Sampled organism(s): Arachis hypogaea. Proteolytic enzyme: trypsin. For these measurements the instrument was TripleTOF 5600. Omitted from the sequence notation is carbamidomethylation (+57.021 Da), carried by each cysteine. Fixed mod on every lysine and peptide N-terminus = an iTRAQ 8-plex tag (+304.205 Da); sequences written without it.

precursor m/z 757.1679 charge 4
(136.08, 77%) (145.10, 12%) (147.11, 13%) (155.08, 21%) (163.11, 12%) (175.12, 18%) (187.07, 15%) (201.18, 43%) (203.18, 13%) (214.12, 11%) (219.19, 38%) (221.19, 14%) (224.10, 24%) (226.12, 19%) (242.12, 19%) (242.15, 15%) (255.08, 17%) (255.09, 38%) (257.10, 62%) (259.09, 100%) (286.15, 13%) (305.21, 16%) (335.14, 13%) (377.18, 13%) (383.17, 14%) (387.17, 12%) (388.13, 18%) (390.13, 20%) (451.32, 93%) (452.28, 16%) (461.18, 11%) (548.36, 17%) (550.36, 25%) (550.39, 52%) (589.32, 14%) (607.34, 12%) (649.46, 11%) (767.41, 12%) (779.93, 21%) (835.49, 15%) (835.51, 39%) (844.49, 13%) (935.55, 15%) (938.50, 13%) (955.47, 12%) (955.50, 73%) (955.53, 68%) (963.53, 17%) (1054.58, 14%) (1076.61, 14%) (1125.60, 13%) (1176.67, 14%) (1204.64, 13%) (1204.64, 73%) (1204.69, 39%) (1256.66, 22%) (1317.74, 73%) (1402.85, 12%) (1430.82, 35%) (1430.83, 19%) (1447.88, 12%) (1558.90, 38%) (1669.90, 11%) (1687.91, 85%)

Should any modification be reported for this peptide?
None.

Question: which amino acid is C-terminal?
K = lysine.

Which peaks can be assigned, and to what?
y(1) +K 451.32 | y(2) +V 550.39 | y(3) +V 649.46 | y(5) +GE 835.51 | b(5) 963.53 | b(6) +L 1076.61 | b(7) +Q 1204.69 | b(8) +L 1317.74 | b(9) +L 1430.83 | b(10) +Q 1558.90 | b(11) +E 1687.91 | b(11)-H2O 1669.90 | a(7) 1176.67 | a(9) 1402.85 | int PGS-H2O 224.10 | int PGS 242.12 | imm Y 136.08

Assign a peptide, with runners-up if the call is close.
MLREELQLLQEPGSYVGEVVK
P(correct): 99%

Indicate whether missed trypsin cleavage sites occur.
It contains 1, located after R3.